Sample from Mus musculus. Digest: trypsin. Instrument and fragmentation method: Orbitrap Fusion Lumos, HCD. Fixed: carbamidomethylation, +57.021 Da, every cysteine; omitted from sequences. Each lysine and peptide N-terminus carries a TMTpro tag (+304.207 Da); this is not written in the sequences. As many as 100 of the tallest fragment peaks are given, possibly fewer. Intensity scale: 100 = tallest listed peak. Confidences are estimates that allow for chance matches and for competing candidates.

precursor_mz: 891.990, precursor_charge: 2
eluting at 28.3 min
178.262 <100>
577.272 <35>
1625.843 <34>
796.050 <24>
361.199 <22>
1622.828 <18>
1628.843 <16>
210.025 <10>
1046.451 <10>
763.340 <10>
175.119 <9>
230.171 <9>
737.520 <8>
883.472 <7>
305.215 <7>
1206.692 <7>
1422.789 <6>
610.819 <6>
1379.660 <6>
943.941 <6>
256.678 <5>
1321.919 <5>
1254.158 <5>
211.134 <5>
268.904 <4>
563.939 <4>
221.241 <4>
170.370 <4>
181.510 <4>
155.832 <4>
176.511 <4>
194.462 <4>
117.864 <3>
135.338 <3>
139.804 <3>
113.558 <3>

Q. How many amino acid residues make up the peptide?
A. Its length is 10 residues.

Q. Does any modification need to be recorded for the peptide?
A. No modifications to list.

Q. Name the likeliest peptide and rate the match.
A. KGPEADSEWR (almost certain, 99%)

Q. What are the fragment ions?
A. 175.119 [y1]; 361.199 [y2]; 577.272 [y4]; 763.340 [y6]; 1046.451 [y9]; 737.520 [b1]; 1206.692 [b6]; 1422.789 [b8]; 883.472 [precursor-NH3^2+]; 305.215 [whole tag]

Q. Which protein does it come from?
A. Eukaryotic translation initiation factor 3 subunit A (Eif3a, P23116), residues 901 to 910.